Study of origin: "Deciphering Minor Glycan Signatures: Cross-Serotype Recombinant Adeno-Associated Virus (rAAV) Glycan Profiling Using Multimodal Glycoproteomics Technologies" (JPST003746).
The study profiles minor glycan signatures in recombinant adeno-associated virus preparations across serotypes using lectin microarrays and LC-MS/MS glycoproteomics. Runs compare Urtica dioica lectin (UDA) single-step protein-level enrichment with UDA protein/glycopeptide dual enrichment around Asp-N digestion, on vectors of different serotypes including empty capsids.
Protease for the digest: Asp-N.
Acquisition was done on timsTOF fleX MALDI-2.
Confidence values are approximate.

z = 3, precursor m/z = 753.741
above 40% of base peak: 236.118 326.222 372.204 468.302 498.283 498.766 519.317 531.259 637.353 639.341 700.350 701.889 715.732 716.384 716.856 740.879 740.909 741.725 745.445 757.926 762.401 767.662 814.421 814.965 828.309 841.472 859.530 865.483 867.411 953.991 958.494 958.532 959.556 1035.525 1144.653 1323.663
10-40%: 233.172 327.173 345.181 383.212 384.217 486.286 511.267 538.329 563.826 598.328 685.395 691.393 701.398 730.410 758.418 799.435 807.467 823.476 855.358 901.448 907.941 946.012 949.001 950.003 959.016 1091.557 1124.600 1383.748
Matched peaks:
b3-H2O 327.173
b3 345.181
b4 531.259
y10-H2O++ 563.826
y11++ 637.353
y6 730.410
y13++ 757.926
b15++ 865.483
y8 959.556
y10 1144.653
y12-H2O 1383.748
Putative peptide: DTKWTLLQEQGTKTVRQNL (prob. 75%); else none of these (prob. 25%)